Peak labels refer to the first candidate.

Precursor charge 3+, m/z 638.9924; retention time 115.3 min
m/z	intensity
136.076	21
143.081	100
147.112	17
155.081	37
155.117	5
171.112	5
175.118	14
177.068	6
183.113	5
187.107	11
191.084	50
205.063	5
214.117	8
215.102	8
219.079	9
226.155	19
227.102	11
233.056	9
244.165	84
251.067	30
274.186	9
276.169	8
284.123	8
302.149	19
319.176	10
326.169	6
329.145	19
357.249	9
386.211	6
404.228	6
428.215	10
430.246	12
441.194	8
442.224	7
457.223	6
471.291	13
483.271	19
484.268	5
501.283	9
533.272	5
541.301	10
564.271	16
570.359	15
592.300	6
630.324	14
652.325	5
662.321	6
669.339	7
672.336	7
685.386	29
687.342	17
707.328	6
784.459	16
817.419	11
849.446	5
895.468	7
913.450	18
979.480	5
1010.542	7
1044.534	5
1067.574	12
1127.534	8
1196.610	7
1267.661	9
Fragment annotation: 147.112 (y1+) | 191.084 (a2+) | 219.079 (b2+) | 226.155 (y2-H2O+) | 244.165 (y2+) | 284.123 (internal-EGP) | 302.149 (internal-PGF) | 326.169 (internal-PEV) | 329.145 (internal-DVN) | 357.249 (y3+) | 404.228 (internal-GFKA) | 428.215 (internal-VDVN) | 430.246 (internal-PGFK) | 441.194 (internal-PEVD) | 471.291 (y4+) | 501.283 (internal-PGFKA) | 570.359 (y5+) | 630.324 (internal-PGFKAE) | 685.386 (y6+) | 784.459 (y7+) | 1010.542 (y9+) | 1067.574 (y10+) | 1196.610 (y11+) | 1267.661 (y12+)
Top candidate: SMPGFKAEGPEVDVNLPK
Confidence in the match: 0.99
Not ruled out: none in contention
Mods: none
Chemical formula: C85H135N21O27S
Precursor mass error: -0.2 ppm
Bond coverage: 12 of 17
Source protein: Neuroblast differentiation-associated protein AHNAK (AHNAK, Q09666)
Taxon: Homo sapiens
Precursor neutral mass: 1913.955 Da

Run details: The sample analysed here came from Homo sapiens. The peptide ions were fragmented by HCD.